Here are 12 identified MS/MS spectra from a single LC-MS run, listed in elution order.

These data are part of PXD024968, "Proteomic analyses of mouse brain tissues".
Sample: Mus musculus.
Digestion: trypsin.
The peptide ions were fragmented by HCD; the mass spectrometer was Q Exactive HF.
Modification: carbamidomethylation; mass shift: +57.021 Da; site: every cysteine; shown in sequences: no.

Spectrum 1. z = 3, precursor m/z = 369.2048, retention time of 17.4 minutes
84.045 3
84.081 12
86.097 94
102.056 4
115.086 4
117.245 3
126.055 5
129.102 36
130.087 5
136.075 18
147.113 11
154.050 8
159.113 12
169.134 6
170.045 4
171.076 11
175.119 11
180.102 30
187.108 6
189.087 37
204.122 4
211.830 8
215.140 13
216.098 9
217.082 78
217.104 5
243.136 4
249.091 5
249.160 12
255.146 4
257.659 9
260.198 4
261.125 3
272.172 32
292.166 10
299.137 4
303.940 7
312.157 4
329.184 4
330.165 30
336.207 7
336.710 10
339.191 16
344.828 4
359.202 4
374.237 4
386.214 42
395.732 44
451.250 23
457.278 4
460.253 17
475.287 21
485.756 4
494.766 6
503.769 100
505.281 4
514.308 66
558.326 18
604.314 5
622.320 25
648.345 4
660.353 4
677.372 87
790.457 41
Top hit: VSELYKNPR (99%)
Modified residues: none
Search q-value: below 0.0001
Observed mass: 1104.593 Da
Labelled peaks: 503.77 -> y8²⁺; 86.10 -> imm. L/I; 677.37 -> y5; 217.08 -> int(SE); 514.31 -> y4; 395.73 -> y6²⁺; 386.21 -> y3; 790.46 -> y6; 189.09 -> int(SE-CO); 272.17 -> y2; 330.17 -> int(SEL); 451.25 -> y7-H2O²⁺; 136.08 -> imm. Y; 460.25 -> y7²⁺; 339.19 -> y5²⁺; 215.14 -> int(EL-CO); 84.08 -> imm. K-NH3; 159.11 -> a2; 175.12 -> y1; 292.17 -> int(YK); 257.66 -> y4²⁺; 494.77 -> y8-H2O²⁺; 187.11 -> b2; 243.14 -> int(EL); 102.06 -> imm. E; 255.15 -> y2-NH3; 312.16 -> int(SEL-H2O); 84.05 -> imm. E-H2O

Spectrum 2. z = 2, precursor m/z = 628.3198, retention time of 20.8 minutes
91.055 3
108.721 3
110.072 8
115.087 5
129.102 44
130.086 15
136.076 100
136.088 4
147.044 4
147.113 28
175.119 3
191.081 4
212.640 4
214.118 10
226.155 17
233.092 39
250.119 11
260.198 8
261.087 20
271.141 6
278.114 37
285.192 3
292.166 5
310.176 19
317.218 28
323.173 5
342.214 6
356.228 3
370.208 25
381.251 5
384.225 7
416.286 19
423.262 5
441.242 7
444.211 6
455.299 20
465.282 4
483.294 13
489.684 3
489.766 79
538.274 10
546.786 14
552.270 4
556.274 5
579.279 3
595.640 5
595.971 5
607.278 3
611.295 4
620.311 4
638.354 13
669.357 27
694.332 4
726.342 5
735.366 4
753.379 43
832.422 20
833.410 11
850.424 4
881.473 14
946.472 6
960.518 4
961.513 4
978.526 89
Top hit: YNPKDSQLYK (99%)
Modified residues: none
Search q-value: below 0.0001
Observed mass: 1254.625 Da
Labelled peaks: 136.08 -> imm. Y; 978.53 -> y8; 489.77 -> y8²⁺; 129.10 -> y1-H2O; 753.38 -> y6; 278.11 -> b2; 147.11 -> y1; 669.36 -> int(PKDSQL); 261.09 -> b2-NH3; 310.18 -> y2; 226.16 -> int(PK); 130.09 -> y1-NH3; 881.47 -> y7; 546.79 -> y9²⁺; 638.35 -> y5; 250.12 -> a2; 538.27 -> y9-NH3²⁺; 441.24 -> y7²⁺; 946.47 -> b8; 444.21 -> int(DSQL); 556.27 -> int(PKDSQ); 423.26 -> y3; 292.17 -> y2-H2O; 961.51 -> y8-H2O iso1; 735.37 -> y6-H2O; 960.52 -> y8-H2O

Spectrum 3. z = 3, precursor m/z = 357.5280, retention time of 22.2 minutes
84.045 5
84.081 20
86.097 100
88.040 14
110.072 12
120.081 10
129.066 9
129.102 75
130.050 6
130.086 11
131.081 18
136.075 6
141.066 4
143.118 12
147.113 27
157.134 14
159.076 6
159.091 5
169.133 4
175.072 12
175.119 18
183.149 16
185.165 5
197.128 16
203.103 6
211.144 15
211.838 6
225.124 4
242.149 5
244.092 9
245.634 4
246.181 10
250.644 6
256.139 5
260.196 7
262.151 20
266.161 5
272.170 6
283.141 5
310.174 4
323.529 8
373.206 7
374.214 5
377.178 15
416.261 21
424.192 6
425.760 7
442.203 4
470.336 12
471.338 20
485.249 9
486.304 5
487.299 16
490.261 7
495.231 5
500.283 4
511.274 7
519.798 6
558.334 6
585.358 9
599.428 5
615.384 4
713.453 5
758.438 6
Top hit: AGGAGAGAAAGALR (90%)
Modified residues: none
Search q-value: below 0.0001
Observed mass: 1069.562 Da
Labelled peaks: 86.10 -> imm. L/I; 416.26 -> y4; 175.12 -> y1; 487.30 -> y5; 129.07 -> b2; 424.19 -> b7-H2O; 558.33 -> y6; 242.15 -> int(GAL); 495.23 -> b8-H2O; 442.20 -> b7

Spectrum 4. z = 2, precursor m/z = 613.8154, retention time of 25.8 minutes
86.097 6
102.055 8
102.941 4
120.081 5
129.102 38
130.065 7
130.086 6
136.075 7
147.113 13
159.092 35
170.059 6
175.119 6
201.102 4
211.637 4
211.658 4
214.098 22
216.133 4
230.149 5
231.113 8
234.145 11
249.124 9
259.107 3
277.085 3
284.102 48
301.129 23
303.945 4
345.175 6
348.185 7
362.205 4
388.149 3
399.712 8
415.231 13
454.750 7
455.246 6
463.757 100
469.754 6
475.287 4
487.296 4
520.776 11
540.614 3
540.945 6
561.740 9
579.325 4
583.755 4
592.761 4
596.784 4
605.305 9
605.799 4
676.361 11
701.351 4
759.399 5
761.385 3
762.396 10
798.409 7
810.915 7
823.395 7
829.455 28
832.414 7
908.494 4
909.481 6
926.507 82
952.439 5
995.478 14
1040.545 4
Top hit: WNPPLRDGGSK (99%)
Modified residues: none
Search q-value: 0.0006
Observed mass: 1225.616 Da
Labelled peaks: 463.76 -> y9²⁺; 926.51 -> y9; 284.10 -> b2-NH3; 129.10 -> y1-H2O; 159.09 -> imm. W; 829.46 -> y8; 301.13 -> b2; 415.23 -> y8²⁺; 147.11 -> y1; 520.78 -> y10²⁺; 234.15 -> y2; 605.31 -> precursor-NH3²⁺; 348.19 -> y4; 454.75 -> y9-H2O²⁺; 909.48 -> y9-NH3; 86.10 -> imm. L/I; 130.09 -> y1-NH3; 455.25 -> y9-NH3²⁺; 1040.55 -> y10; 579.33 -> int(PPLRD); 908.49 -> y9-H2O; 216.13 -> y2-H2O
Probable second peptide in the scan: EFEM[Oxidation]SNLQSK, 2+, precursor 614.78. Ions: 362.21 -> y3; 475.29 -> y4; 676.36 -> y6; 823.40 -> y7; 952.44 -> y8

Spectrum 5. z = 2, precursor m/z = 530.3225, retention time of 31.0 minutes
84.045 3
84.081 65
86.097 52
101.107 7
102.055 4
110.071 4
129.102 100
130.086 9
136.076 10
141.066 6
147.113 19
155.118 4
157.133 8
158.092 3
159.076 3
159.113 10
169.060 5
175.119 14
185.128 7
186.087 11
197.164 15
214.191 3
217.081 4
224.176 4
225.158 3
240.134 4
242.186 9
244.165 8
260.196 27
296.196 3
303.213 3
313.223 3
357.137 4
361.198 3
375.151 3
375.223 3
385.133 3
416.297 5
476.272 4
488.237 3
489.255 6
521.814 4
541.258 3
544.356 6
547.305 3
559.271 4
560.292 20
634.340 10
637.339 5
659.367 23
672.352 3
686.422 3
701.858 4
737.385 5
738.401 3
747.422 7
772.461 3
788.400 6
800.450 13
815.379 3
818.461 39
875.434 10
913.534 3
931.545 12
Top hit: KIALSATDLK (99%)
Modified residues: none
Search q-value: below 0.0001
Observed mass: 1058.630 Da
Labelled peaks: 129.10 -> y1-H2O; 84.08 -> imm. K-NH3; 86.10 -> imm. L/I; 818.46 -> y8; 260.20 -> y2; 147.11 -> y1; 800.45 -> b8; 931.55 -> y9; 634.34 -> y6; 242.19 -> b2; 130.09 -> y1-NH3; 747.42 -> y7; 101.11 -> a1; 476.27 -> y4; 521.81 -> precursor-NH3²⁺; 224.18 -> b2-H2O; 547.31 -> y5; 296.20 -> b3-NH3; 375.22 -> y3; 225.16 -> b2-NH3; 913.53 -> b9; 375.15 -> int(SATD); 313.22 -> b3; 214.19 -> a2
Probable second peptide in the scan: IAEKDEEIDQLKR, 3+, precursor 529.62. Ions: 175.12 -> y1; 185.13 -> b2; 303.21 -> y2; 416.30 -> y3; 544.36 -> y4; 772.46 -> y6; 815.38 -> b7

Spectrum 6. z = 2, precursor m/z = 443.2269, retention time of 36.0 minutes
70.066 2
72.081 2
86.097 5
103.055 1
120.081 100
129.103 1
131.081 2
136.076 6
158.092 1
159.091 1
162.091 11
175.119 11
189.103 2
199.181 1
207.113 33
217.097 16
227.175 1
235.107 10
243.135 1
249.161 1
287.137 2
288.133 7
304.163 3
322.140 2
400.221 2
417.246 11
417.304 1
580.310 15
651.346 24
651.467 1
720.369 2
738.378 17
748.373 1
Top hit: FSAYLER (99%)
Modified residues: none
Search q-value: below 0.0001
Observed mass: 884.439 Da
Labelled peaks: 120.08 -> imm. F; 207.11 -> a2; 651.35 -> y5; 738.38 -> y6; 217.10 -> b2-H2O; 580.31 -> y4; 175.12 -> y1; 417.25 -> y3; 235.11 -> b2; 288.13 -> b3-H2O; 136.08 -> imm. Y; 86.10 -> imm. L/I; 304.16 -> y2; 322.14 -> int(SAY); 400.22 -> y3-NH3; 720.37 -> y6-H2O; 287.14 -> y2-NH3; 243.14 -> int(LE); 158.09 -> y1-NH3

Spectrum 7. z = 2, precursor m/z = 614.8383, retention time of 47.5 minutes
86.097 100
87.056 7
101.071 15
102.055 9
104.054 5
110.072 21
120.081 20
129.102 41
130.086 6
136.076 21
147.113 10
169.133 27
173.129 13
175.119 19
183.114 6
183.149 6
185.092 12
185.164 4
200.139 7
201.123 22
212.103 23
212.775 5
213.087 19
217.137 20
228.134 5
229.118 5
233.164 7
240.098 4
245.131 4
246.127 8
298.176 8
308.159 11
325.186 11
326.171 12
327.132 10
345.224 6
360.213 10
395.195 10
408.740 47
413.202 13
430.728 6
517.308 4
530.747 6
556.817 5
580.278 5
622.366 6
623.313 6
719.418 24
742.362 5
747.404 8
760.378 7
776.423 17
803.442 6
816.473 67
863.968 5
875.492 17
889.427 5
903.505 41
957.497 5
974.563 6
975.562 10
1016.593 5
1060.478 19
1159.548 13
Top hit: DPISPPGPPVPR (99%)
Modified residues: none
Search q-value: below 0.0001
Observed mass: 1227.662 Da
Labelled peaks: 86.10 -> imm. L/I; 816.47 -> y8; 408.74 -> y8²⁺; 903.51 -> y9; 719.42 -> y7; 201.12 -> int(IS); 175.12 -> y1; 213.09 -> b2; 413.20 -> b4; 173.13 -> int(IS-CO); 326.17 -> b3; 185.09 -> a2; 308.16 -> b3-H2O; 395.20 -> b4-H2O; 360.21 -> y7²⁺; 298.18 -> a3; 183.11 -> int(IS-H2O); 622.37 -> y6; 957.50 -> b10; 1016.59 -> y10
Probable second peptide in the scan: IMDPNIVGNEHYDVAR, 3+, precursor 614.97. Ions: 245.13 -> b2; 345.22 -> y3; 623.31 -> y5; 760.38 -> y6; 1060.48 -> y9; 1159.55 -> y10

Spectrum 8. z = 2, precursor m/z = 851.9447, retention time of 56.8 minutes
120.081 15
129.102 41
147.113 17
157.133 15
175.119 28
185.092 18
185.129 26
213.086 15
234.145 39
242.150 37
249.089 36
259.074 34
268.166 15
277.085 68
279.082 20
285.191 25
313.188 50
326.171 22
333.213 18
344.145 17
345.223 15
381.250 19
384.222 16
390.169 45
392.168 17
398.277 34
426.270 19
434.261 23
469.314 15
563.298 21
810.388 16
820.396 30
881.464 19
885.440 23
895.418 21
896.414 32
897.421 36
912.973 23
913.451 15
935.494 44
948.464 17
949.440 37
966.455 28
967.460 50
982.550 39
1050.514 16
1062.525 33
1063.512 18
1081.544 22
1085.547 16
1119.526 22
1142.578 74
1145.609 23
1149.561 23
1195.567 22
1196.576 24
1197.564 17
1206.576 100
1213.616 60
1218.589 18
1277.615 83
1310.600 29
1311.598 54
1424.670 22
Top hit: LAAGLAGSLEEQM[Oxidation]AGLR (98%)
Modified residues: oxidation on M13
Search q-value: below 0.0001
Observed mass: 1701.875 Da
Labelled peaks: 1206.58 -> y11; 1277.62 -> y12; 1142.58 -> y11-CH4SO; 1213.62 -> y12-CH4SO; 313.19 -> b4; 949.44 -> y8; 242.15 -> int(AGL); 398.28 -> a5; 1062.53 -> y9; 820.40 -> y7; 175.12 -> y1; 185.13 -> b2; 285.19 -> a4; 885.44 -> y8-CH4SO; 1149.56 -> y10; 563.30 -> y5; 426.27 -> b5; 157.13 -> a2; 345.22 -> y3

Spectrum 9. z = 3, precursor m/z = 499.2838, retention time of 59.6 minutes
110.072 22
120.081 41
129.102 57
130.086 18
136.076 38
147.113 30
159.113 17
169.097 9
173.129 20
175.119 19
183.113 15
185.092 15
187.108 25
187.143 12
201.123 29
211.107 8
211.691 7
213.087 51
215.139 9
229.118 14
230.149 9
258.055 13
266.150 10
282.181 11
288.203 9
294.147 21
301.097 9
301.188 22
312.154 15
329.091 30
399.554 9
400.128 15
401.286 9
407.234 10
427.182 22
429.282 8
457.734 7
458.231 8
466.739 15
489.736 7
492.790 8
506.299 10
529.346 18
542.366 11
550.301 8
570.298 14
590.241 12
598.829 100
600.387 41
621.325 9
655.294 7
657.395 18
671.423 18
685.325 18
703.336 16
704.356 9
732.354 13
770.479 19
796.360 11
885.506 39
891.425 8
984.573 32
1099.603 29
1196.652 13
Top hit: VSLPDVDLDLKGPK (99%)
Modified residues: none
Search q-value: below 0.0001
Observed mass: 1494.830 Da
Labelled peaks: 598.83 -> y11²⁺; 129.10 -> y1-H2O; 885.51 -> y8; 984.57 -> y9; 147.11 -> y1; 1099.60 -> y10; 187.11 -> b2; 427.18 -> int(PDVD); 301.19 -> y3; 770.48 -> y7; 130.09 -> y1-NH3; 657.40 -> y6; 159.11 -> a2; 312.15 -> int(PDV); 1196.65 -> y11; 542.37 -> y5; 282.18 -> b3-H2O; 399.55 -> y11³⁺; 169.10 -> b2-H2O; 429.28 -> y4; 550.30 -> y10²⁺; 492.79 -> y9²⁺; 655.29 -> int(PDVDLD)

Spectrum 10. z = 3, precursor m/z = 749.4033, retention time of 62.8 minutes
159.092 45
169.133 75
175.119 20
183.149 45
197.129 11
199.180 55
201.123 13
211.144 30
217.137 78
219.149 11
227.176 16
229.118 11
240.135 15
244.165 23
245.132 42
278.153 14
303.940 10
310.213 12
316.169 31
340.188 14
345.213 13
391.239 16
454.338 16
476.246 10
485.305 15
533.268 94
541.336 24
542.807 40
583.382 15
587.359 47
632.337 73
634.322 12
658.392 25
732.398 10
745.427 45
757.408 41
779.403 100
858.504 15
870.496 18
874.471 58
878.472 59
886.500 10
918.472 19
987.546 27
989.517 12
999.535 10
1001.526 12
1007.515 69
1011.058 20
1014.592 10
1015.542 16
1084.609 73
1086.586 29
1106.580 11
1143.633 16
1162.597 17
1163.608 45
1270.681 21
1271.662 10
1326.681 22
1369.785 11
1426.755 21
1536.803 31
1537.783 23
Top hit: IMAVNKYGVGEPLESAPVLMK (99%)
Modified residues: none
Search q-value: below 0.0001
Observed mass: 2245.188 Da
Labelled peaks: 217.14 -> a2; 1084.61 -> y10; 874.47 -> y8; 587.36 -> y5; 745.43 -> y7; 245.13 -> b2; 542.81 -> y10²⁺; 316.17 -> b3; 987.55 -> y9; 658.39 -> y6; 1270.68 -> y12; 1426.76 -> y14; 1162.60 -> b11; 391.24 -> y3; 1015.54 -> b10-H2O; 278.15 -> y2; 340.19 -> int(EPL); 310.21 -> int(PVL)
Probable second peptide in the scan: LIKVEKPLYGVEVFVGETAR, 3+, precursor 749.77. Ions: 175.12 -> y1; 227.18 -> b2; 454.34 -> b4; 476.25 -> y4; 533.27 -> y5; 583.38 -> b5; 632.34 -> y6; 779.40 -> y7; 878.47 -> y8; 1007.52 -> y9; 1106.58 -> y10; 1163.61 -> y11; 1536.80 -> y14

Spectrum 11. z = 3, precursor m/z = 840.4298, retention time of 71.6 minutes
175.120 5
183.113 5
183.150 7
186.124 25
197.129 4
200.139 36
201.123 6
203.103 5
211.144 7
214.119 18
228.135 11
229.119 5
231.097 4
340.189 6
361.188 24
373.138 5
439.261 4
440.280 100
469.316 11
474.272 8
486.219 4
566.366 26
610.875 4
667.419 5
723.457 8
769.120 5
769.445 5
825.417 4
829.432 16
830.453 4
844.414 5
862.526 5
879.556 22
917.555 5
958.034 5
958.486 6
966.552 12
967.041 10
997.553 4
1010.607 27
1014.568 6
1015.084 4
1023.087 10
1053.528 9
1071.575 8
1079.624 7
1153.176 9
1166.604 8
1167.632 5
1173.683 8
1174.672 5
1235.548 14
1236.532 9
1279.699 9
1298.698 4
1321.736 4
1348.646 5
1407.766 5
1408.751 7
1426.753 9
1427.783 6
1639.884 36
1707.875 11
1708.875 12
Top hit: NIDGEALVGNESFYPVFTPPPKK (90%)
Modified residues: none
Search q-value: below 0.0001
Observed mass: 2518.268 Da
Labelled peaks: 200.14 -> a2; 1010.61 -> y9; 566.37 -> y5; 1708.88 -> y15 iso1; 469.32 -> y4; 228.14 -> b2; 1707.88 -> y15; 1173.68 -> y10; 1407.77 -> y12; 667.42 -> y6; 373.14 -> int(DGEA)

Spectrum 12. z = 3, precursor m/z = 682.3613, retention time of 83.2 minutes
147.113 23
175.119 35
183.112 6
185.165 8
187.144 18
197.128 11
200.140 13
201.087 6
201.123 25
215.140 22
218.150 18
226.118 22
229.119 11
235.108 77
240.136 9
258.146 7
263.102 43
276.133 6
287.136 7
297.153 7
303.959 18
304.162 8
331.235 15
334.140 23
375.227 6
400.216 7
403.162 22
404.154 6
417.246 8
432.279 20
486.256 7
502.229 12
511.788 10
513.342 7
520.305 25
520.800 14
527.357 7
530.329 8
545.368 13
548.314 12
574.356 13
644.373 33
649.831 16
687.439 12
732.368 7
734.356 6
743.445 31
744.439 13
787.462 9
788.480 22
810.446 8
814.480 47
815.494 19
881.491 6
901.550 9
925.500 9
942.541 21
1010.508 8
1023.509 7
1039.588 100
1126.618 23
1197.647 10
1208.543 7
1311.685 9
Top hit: DFASVLTNASPQAVNLLER (99%)
Modified residues: none
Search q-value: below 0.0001
Observed mass: 2044.062 Da
Labelled peaks: 1039.59 -> y9; 235.11 -> a2; 814.48 -> y7; 263.10 -> b2; 175.12 -> y1; 644.37 -> y5; 743.45 -> y6; 520.31 -> y9²⁺; 1126.62 -> y10; 334.14 -> b3; 403.16 -> b4-H2O; 226.12 -> int(PQ); 215.14 -> int(LT); 942.54 -> y8; 187.14 -> int(LT-CO); 502.23 -> b5-H2O; 197.13 -> int(LT-H2O); 511.79 -> y9-NH3²⁺; 1197.65 -> y11; 925.50 -> y8-NH3; 240.14 -> int(ASV-H2O); 417.25 -> y3; 304.16 -> y2; 530.33 -> y4; 258.15 -> int(ASV); 400.22 -> y3-NH3; 297.15 -> int(PQA); 287.14 -> y2-NH3